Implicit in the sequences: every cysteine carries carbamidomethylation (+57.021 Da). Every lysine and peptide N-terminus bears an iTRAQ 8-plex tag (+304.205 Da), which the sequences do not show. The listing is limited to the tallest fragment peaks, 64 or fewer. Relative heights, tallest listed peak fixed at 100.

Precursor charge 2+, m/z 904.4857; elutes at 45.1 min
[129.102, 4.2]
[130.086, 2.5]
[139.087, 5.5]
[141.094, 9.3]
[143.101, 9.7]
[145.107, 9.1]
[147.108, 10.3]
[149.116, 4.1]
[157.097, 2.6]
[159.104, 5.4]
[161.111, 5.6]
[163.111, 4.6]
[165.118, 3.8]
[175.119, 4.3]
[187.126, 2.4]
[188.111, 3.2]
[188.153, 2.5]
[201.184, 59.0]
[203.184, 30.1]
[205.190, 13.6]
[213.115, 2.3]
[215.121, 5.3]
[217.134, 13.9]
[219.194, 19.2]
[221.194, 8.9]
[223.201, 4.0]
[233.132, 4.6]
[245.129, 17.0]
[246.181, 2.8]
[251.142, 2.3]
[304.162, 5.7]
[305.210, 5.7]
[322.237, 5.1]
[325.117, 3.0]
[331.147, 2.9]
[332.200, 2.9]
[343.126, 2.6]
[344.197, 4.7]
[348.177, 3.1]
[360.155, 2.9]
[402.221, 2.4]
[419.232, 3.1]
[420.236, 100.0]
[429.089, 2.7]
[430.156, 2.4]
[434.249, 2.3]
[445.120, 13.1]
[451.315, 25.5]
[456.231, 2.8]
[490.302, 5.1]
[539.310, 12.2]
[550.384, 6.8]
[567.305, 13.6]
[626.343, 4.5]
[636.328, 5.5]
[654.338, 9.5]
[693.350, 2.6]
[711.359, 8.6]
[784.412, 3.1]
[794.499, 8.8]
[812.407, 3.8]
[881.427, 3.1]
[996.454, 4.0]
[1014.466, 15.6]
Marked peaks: 451.315 [y_1] | 550.384 [y_2] | 794.499 [y_4] | 420.236 [b_1] | 567.305 [b_2] | 654.338 [b_3] | 711.359 [b_4] | 812.407 [b_5] | 1014.466 [b_7] | 636.328 [b_3-H2O] | 693.350 [b_4-H2O] | 881.427 [b_6-H2O] | 996.454 [b_7-H2O] | 539.310 [a_2] | 626.343 [a_3] | 784.412 [a_5] | 344.197 [internal PFV] | 360.155 [internal DPF] | 305.210 [whole tag]
Call: DFSGTSDPFVK (firm)
PTMs: only the fixed ones
Molecular formula: C68[13C]14H126N18[15N]2O25
Bonds covered: 8 of 10
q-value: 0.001
Protein match: Synaptotagmin-7 (Syt7, Q62747)
Position in protein: 166-176
Order taken from the database: S6-D7, P8-F9

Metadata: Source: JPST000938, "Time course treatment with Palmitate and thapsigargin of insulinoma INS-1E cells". The sample material stems from Rattus rattus. Peptides were generated by digestion with trypsin. Note that the data were acquired on LTQ Orbitrap Velos with HCD fragmentation.